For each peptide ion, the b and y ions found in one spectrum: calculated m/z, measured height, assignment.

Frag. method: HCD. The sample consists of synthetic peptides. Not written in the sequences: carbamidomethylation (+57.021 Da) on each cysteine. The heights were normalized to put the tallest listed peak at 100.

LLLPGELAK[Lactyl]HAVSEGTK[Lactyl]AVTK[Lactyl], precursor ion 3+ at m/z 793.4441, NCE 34
110.071 = 3 <y(1)(2+)>
227.175 = 100 <b(2)>
340.259 = 6 <b(3)>
424.740 = 2 <y(7)(2+)>
489.261 = 1 <y(8)(2+)>
532.777 = 2 <y(9)(2+)>
686.359 = 6 <y(12)(2+)>
786.417 = 4 <y(13)(2+)>
821.936 = 4 <y(14)(2+)>
848.472 = 3 <y(7)>
878.478 = 10 <y(15)(2+)>
942.999 = 3 <y(16)(2+)>
971.510 = 16 <y(17)(2+)>
977.515 = 9 <y(8)>
1020.036 = 67 <y(18)(2+)>
1064.547 = 31 <y(9)>
1076.578 = 8 <y(19)(2+)>
1163.615 = 15 <y(10)>
1234.652 = 16 <y(11)>
1371.711 = 18 <y(12)>
1571.828 = 5 <y(13)>
1642.865 = 3 <y(14)>

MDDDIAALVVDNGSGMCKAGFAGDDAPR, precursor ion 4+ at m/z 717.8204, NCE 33
175.119 = 56 <y(1)>
272.172 = 17 <y(2)>
343.209 = 47 <y(3)>
458.236 = 49 <y(4)>
573.263 = 10 <y(5)>
630.284 = 92 <y(6)>
701.321 = 85 <y(7)>
848.390 = 32 <y(8)>
905.411 = 100 <y(9)>
976.448 = 76 <y(10)>
982.432 = 13 <b(19)(2+)>

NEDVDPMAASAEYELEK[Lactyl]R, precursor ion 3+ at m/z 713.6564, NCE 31
175.119 = 100 <y(1)>
244.093 = 52 <b(2)>
359.120 = 37 <b(3)>
375.235 = 34 <y(2)>
455.237 = 8 <y(6)(2+)>
458.188 = 22 <b(4)>
504.278 = 49 <y(3)>
617.362 = 56 <y(4)>
634.312 = 8 <y(10)(2+)>
670.268 = 5 <b(6)>
746.404 = 34 <y(5)>
783.877 = 4 <y(13)(2+)>
801.308 = 28 <b(7)>
872.345 = 11 <b(8)>
909.468 = 75 <y(6)>
943.383 = 6 <b(9)>
1030.415 = 15 <b(10)>
1038.510 = 43 <y(7)>
1101.452 = 2 <b(11)>
1109.547 = 12 <y(8)>
1196.579 = 28 <y(9)>
1267.616 = 2 <y(10)>
1338.654 = 6 <y(11)>
1522.600 = 3 <b(14)>

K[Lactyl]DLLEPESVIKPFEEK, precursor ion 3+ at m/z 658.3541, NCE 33
147.113 = 35 <y(1)>
276.155 = 15 <y(2)>
316.150 = 77 <b(2)>
405.198 = 3 <y(3)>
429.234 = 59 <b(3)>
538.803 = 12 <y(9)(2+)>
542.318 = 7 <b(4)>
552.266 = 5 <y(4)>
603.324 = 5 <y(10)(2+)>
649.319 = 83 <y(5)>
651.851 = 100 <y(11)(2+)>
671.361 = 19 <b(5)>
716.372 = 17 <y(12)(2+)>
768.414 = 3 <b(6)>
772.914 = 10 <y(13)(2+)>
777.414 = 34 <y(6)>
829.456 = 13 <y(14)(2+)>
886.969 = 6 <y(15)(2+)>
890.498 = 36 <y(7)>
989.567 = 9 <y(8)>
1076.599 = 30 <y(9)>
1205.641 = 10 <y(10)>
1302.694 = 54 <y(11)>
1431.737 = 5 <y(12)>

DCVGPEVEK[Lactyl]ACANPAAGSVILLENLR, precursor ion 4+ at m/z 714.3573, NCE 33
175.119 = 32 <y(1)>
288.203 = 15 <y(2)>
402.246 = 21 <y(3)>
432.155 = 16 <b(4)>
531.289 = 69 <y(4)>
644.373 = 100 <y(5)>
676.898 = 9 <y(13)(2+)>
757.457 = 92 <y(6)>
870.541 = 81 <y(7)>
969.609 = 14 <y(8)>
1056.641 = 12 <y(9)>
1113.663 = 38 <y(10)>
1184.700 = 33 <y(11)>
1255.737 = 6 <y(12)>
1352.790 = 19 <y(13)>
1502.625 = 4 <b(13)>

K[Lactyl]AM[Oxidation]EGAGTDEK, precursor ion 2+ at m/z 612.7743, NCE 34
147.113 = 38 <y(1)>
272.160 = 60 <b(2)>
276.155 = 66 <y(2)>
419.196 = 45 <b(3)>
549.251 = 30 <y(5)>
620.289 = 35 <y(6)>
677.310 = 100 <y(7)>
806.353 = 53 <y(8)>
953.388 = 97 <y(9)>
1024.425 = 69 <y(10)>

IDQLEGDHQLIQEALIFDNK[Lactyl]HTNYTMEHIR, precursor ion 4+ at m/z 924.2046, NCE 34
175.119 = 45 <y(1)>
229.118 = 27 <b(2)>
229.120 = 27 <y(5)(3+)>
288.203 = 20 <y(2)>
357.177 = 64 <b(3)>
425.262 = 39 <y(3)>
470.261 = 8 <b(4)>
518.738 = 22 <b(9)(2+)>
554.305 = 20 <y(4)>
575.280 = 14 <b(10)(2+)>
599.304 = 5 <b(5)>
651.306 = 17 <y(10)(2+)>
685.345 = 22 <y(5)>
695.852 = 12 <b(12)(2+)>
751.364 = 23 <y(11)(2+)>
760.373 = 23 <b(13)(2+)>
786.393 = 37 <y(6)>
795.892 = 8 <b(14)(2+)>
808.386 = 41 <y(12)(2+)>
852.434 = 6 <b(15)(2+)>
865.899 = 33 <y(13)(2+)>
908.411 = 7 <b(8)>
939.434 = 89 <y(14)(2+)>
949.456 = 37 <y(7)>
995.976 = 76 <y(15)(2+)>
1036.469 = 58 <b(9)>
1052.518 = 41 <y(16)(2+)>
1063.499 = 63 <y(8)>
1088.036 = 35 <y(17)(2+)>
1149.553 = 89 <b(10)>
1152.557 = 28 <y(18)(2+)>
1164.547 = 100 <y(9)>
1216.587 = 16 <y(19)(2+)>
1262.638 = 70 <b(11)>
1273.129 = 11 <y(20)(2+)>
1301.606 = 81 <y(10)>
1329.671 = 10 <y(21)(2+)>
1390.696 = 12 <b(12)>
1501.722 = 7 <y(11)>
1590.776 = 12 <b(14)>
1615.765 = 10 <y(12)>
1730.792 = 14 <y(13)>
1877.860 = 19 <y(14)>

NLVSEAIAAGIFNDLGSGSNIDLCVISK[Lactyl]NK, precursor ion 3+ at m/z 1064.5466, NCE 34
228.134 = 63 <b(2)>
261.156 = 36 <y(2)>
327.203 = 77 <b(3)>
461.272 = 32 <y(3)>
548.304 = 100 <y(4)>
661.388 = 33 <y(5)>

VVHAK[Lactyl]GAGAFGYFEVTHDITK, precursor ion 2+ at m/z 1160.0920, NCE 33
248.160 = 12 <y(2)>
336.203 = 100 <b(3)>
407.240 = 48 <b(4)>
476.271 = 20 <y(4)>
607.356 = 50 <b(5)>
613.330 = 21 <y(5)>
714.378 = 33 <y(6)>
735.415 = 18 <b(7)>
792.436 = 19 <b(8)>
813.446 = 19 <y(7)>
863.473 = 16 <b(9)>
979.973 = 23 <b(18)(2+)>
1061.024 = 23 <y(19)(2+)>
1089.557 = 21 <y(9)>
1309.642 = 13 <y(11)>
1506.738 = 18 <b(14)>
1584.769 = 14 <y(14)>
1712.828 = 29 <y(16)>

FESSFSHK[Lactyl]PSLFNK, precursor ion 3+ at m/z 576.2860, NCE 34
147.113 = 48 <y(1)>
261.156 = 55 <y(2)>
261.158 = 55 <y(4)(2+)>
277.118 = 56 <b(2)>
353.200 = 5 <y(6)(2+)>
364.150 = 5 <b(3)>
408.224 = 34 <y(3)>
521.308 = 6 <y(4)>
521.788 = 13 <y(8)(2+)>
565.304 = 16 <y(9)(2+)>
608.340 = 10 <y(5)>
638.838 = 9 <y(10)(2+)>
660.317 = 6 <b(11)(2+)>
682.354 = 13 <y(11)(2+)>
705.393 = 100 <y(6)>
725.870 = 62 <y(12)(2+)>
790.391 = 15 <y(13)(2+)>
905.509 = 37 <y(7)>
1022.458 = 9 <b(8)>
1042.568 = 16 <y(8)>
1129.600 = 15 <y(9)>
1276.668 = 6 <y(10)>

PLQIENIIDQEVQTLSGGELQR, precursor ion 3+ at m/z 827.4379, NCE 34
175.119 = 13 <y(1)>
211.144 = 12 <b(2)>
303.178 = 7 <y(2)>
339.203 = 30 <b(3)>
416.262 = 11 <y(3)>
430.235 = 1 <y(8)(2+)>
452.287 = 12 <b(4)>
544.788 = 1 <y(10)(2+)>
545.304 = 4 <y(4)>
581.329 = 13 <b(5)>
602.326 = 13 <y(5)>
659.347 = 50 <y(6)>
695.372 = 26 <b(6)>
746.379 = 100 <y(7)>
808.456 = 50 <b(7)>
859.463 = 35 <y(8)>
921.540 = 17 <b(8)>
960.511 = 45 <y(9)>
1036.567 = 13 <b(9)>
1071.556 = 14 <y(19)(2+)>
1088.569 = 43 <y(10)>
1164.626 = 7 <b(10)>
1187.638 = 12 <y(11)>
1293.668 = 14 <b(11)>
1316.680 = 3 <y(12)>
1392.737 = 4 <b(12)>
1444.739 = 1 <y(13)>
1559.766 = 2 <y(14)>

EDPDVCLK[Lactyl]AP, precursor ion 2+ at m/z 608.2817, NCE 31
116.071 = 100 <y(1)>
187.108 = 42 <y(2)>
245.077 = 8 <b(2)>
330.673 = 1 <y(5)(2+)>
342.130 = 1 <b(3)>
387.224 = 4 <y(3)>
457.157 = 5 <b(4)>
556.225 = 7 <b(5)>